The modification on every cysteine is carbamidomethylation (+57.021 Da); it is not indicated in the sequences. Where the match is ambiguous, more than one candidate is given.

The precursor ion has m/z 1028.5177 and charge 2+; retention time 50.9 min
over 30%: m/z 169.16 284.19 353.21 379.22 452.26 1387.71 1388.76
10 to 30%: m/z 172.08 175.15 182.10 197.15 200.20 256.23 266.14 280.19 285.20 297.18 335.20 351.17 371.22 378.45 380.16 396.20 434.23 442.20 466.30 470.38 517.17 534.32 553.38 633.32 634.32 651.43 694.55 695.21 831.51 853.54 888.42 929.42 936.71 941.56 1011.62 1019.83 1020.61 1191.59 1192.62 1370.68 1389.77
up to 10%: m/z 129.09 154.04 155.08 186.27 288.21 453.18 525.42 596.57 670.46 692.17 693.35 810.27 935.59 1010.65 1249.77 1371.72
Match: QAPVSSVPVSYMQEQHLR
Est. probability: 0.99
Elemental formula: C89H142N26O28S
Calculated monoisotopic mass: 2055.0208 Da
Precursor error: +0.0 ppm
Cleavages seen: 10 of 17
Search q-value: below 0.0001
Order taken from the database: Q1-A2, S5-V7, P8-V9, S10-Y11, Q13-E14, Q15-H16
Explained peaks: a2+ 172.08, y1+ 175.15, b2-H2O+ 182.10, b2+ 200.20, b3-NH3+ 280.19, y2+ 288.21, b3+ 297.18, b4-NH3+ 379.22, b4-NH3+ isotope 380.16, b4+ 396.20, b5-NH3+ 466.30, y4+ 553.38, y9++ 596.57, b7-H2O+ 651.43, y11++ 694.55, y6+ 810.27, b10-NH3+ 935.59, y7+ 941.56, p-H2O++ 1019.83, y9+ 1191.59, y11-NH3+ 1370.68, y11-NH3+ isotope 1371.72, y11+ 1387.71, y11+ isotope 1388.76

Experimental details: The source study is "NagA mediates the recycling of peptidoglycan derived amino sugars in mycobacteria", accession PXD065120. Sample origin: Mycolicibacterium smegmatis. Conditions of this sample: material: whole cells; medium: Middlebrook 7H9; time: mid-exponential phase (OD600 0.8); genotype: wild type. The proteins had been digested by trypsin. Run on Orbitrap Fusion. The fragment scans are low resolution (about ±0.5 m/z).